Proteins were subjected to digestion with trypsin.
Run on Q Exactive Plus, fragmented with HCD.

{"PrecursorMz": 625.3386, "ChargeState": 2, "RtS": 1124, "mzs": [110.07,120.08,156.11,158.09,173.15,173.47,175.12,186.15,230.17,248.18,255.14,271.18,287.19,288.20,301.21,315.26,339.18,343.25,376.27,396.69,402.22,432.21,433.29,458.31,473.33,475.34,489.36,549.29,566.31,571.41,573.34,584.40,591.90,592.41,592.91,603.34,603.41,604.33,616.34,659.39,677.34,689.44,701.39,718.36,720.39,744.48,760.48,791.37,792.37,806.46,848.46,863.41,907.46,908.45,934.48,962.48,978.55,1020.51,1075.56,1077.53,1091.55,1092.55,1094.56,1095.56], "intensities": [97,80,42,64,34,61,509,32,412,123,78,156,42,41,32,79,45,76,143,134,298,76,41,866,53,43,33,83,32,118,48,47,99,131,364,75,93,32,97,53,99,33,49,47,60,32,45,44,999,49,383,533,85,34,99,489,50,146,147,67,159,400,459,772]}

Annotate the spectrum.
y1 +R (175.12), y2 +I (288.20), y4 +AV (458.31), y5 +D (573.34), y6 +Q (701.39), y7 +F (848.46), b1 +[TMT6plex]-G (287.19), b2 +D (402.22), b3 +F (549.29), b4 +Q (677.34), b5 +D (792.37), b6 +A (863.41), b7 +V (962.48), b8 +I (1075.56), y1-NH3 (158.09), y2-NH3 (271.18), a7 (934.48), precursor-H2O++ (616.34), immonium F (120.08), cleaved tag (230.17)

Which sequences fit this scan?
[TMT6plex]-GDFQDAVIR, probability 99%
Probably mixed in: [TMT6plex]-LSGTAFTAPR, 2+, precursor 625.36. Ions: b5 (659.39), b6 (806.46), y9 (907.46), b8 (978.55)